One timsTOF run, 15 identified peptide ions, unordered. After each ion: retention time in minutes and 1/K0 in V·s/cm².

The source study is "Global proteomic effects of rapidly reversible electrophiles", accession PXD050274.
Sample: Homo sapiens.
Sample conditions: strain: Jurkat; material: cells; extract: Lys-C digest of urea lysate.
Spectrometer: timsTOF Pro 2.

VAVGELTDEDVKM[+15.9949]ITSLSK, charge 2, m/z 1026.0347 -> 1/K0 1.238, RT 35.4 min
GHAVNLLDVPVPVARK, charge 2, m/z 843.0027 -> 1/K0 1.107, RT 31.6 min
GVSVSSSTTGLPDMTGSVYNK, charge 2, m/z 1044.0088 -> 1/K0 1.164, RT 32.6 min
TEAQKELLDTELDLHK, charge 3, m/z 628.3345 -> 1/K0 0.892, RT 29.2 min
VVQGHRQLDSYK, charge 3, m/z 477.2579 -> 1/K0 0.768, RT 14.9 min
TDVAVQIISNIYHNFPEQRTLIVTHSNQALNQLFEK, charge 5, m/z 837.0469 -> 1/K0 0.986, RT 49.6 min
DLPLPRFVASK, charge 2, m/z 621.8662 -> 1/K0 0.956, RT 35.2 min
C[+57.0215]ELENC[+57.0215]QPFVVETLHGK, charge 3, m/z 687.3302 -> 1/K0 0.941, RT 32.2 min
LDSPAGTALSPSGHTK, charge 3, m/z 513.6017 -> 1/K0 0.837, RT 21.6 min
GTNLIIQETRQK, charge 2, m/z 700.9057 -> 1/K0 1.001, RT 23.3 min
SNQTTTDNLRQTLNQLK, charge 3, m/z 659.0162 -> 1/K0 0.876, RT 29.9 min
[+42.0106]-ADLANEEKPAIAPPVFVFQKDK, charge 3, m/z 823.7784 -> 1/K0 1.098, RT 40.1 min
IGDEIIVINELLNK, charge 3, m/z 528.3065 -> 1/K0 0.833, RT 47.2 min
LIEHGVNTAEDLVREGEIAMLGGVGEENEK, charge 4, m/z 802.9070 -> 1/K0 1.050, RT 43.5 min
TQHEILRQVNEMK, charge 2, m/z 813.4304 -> 1/K0 1.078, RT 21.0 min